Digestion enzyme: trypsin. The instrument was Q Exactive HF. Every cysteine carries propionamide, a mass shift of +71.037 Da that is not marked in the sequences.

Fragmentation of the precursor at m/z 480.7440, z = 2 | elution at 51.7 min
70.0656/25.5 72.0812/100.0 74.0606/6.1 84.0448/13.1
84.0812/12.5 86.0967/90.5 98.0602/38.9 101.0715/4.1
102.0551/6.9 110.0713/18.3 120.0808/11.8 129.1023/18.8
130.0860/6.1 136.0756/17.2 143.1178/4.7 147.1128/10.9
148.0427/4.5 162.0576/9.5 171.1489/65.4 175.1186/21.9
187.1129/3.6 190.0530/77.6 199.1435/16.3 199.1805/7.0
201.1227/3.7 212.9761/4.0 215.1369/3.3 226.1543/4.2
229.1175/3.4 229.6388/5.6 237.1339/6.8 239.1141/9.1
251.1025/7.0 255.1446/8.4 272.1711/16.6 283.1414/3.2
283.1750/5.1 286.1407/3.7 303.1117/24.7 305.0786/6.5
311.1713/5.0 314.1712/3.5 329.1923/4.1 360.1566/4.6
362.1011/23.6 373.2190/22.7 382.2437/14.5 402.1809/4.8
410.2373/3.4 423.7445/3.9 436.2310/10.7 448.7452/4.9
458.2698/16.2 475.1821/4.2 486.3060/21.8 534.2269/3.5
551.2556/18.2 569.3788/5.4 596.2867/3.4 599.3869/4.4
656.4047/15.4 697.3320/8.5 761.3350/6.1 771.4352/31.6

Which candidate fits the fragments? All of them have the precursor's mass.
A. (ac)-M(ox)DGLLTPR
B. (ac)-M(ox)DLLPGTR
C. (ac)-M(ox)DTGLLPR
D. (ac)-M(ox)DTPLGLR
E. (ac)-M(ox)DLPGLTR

A, peptide (ac)-M(ox)DGLLTPR. In terms of matched b and y ions, the counts are 11 for A, 6 for B, 6 for C, 5 for D and 6 for E.

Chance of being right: 99%
Assigned peaks: 70.0656 is imm P, 74.0606 is imm T, 86.0967 is imm L/I, 162.0576 is a1+, 175.1186 is y1+, 190.0530 is b1+, 255.1446 is y2-NH3+, 272.1711 is y2+, 286.1407 is DGL internal, 305.0786 is b2+, 362.1011 is b3+, 373.2190 is y3+, 448.7452 is parent-CH4SO++, 475.1821 is b4+, 486.3060 is y4+, 599.3869 is y5+, 656.4047 is y6+, 771.4352 is y7+